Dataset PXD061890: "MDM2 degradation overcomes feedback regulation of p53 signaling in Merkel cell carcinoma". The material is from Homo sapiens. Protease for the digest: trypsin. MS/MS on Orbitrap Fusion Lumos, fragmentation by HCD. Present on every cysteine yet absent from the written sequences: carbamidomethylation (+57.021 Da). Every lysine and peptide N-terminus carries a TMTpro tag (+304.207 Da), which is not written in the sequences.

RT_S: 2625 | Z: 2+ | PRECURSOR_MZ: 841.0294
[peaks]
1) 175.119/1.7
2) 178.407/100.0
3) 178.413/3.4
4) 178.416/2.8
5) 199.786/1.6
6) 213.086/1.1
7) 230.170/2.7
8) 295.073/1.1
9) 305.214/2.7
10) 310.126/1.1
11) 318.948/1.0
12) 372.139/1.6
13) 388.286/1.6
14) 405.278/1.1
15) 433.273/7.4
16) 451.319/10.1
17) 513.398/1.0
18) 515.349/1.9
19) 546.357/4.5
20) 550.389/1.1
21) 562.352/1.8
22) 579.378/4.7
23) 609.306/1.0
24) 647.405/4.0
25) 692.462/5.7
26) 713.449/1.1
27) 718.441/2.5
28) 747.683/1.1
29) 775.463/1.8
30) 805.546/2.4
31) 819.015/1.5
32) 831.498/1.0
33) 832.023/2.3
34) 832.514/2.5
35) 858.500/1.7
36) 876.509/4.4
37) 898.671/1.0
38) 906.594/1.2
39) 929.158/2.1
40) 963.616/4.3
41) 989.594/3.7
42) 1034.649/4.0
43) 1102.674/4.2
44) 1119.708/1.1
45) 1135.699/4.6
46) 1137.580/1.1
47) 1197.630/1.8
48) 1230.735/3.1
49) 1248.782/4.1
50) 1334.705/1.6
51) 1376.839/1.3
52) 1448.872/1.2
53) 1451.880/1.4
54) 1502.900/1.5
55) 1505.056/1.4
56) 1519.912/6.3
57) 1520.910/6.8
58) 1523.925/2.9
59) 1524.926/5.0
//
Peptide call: QLTAGTLLQK, 0.99
PTMs: only the fixed ones | Calculated monoisotopic mass: 1680.0431 Da | Mass error: +0.7 ppm | Share of listed intensity explained: 35% | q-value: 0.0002 | Species: Homo sapiens | Precursor neutral mass: 1680.044 Da | Residues whose order the peaks leave open: none
Identified fragments:
mz,ion
451.319,y1
433.273,b1
692.462,y3
579.378,y2
1135.699,y8
546.357,b2
876.509,b6
963.616,y6
1102.674,b8
1248.782,y9
647.405,b3
1034.649,y7
989.594,b7
1230.735,b9
305.214,tag ion
718.441,b4
832.514,p-NH3++
805.546,y4
832.023,p-H2O++
775.463,b5
562.352,y2-NH3
858.500,b6-H2O
906.594,y5
405.278,a1